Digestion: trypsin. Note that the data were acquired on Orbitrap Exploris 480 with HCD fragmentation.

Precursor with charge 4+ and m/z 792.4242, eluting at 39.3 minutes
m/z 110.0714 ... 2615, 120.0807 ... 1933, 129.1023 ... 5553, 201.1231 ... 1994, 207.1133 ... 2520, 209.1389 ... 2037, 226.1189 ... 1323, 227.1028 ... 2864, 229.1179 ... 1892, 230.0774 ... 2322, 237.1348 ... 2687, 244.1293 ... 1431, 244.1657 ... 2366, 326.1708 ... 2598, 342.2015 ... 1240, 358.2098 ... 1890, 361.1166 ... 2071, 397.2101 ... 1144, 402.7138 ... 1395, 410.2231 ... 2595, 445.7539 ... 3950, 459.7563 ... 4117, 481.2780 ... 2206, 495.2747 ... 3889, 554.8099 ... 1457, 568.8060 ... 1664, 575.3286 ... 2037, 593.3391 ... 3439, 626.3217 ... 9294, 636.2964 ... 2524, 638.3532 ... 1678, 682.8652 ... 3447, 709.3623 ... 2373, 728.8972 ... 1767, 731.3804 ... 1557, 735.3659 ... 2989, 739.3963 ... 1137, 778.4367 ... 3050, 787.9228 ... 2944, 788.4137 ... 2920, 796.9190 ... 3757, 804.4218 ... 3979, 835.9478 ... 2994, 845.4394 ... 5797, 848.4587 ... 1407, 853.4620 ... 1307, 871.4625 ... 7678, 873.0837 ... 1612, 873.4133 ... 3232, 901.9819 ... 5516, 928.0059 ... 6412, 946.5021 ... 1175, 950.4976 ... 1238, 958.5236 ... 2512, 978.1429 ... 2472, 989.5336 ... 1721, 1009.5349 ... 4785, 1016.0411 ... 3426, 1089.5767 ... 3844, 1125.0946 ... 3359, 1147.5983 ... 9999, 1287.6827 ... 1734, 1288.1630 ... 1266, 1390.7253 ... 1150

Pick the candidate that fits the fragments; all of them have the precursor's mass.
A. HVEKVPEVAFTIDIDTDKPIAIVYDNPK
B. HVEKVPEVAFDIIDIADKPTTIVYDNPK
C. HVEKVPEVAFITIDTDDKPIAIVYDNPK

HVEKVPEVAFDIIDIADKPTTIVYDNPK, listed as B. Number of matched b and y ions: 16 for A, 30 for B and 16 for C.

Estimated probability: 99%
Interpreted peaks:
1147.60	y10
626.32	b11++
845.44	y15++
129.10	y1-H2O
901.98	y16++
459.76	b8++
495.27	b9++
1089.58	y19++
796.92	b14++
682.87	b12++
593.34	b5
1016.04	y18++
1125.09	y20++
735.37	y6
787.92	y14++
788.41	b14-NH3++
227.10	PE internal
237.13	b2
110.07	immonium H
326.17	VPE internal
410.22	b7++
636.30	y5
958.52	y17++
244.17	y2
230.08	DN internal
209.14	a2
575.33	b5-H2O
201.12	VE-CO internal
120.08	immonium F
229.12	VE internal
358.21	y3
1287.68	y23++
989.53	b9
638.35	y11++
568.81	b10++
731.38	y13++
244.13	DK internal
848.46	y7
853.46	b15++
342.20	DII internal
946.50	b17++
1390.73	y12
397.21	PEVA internal
739.40	b13++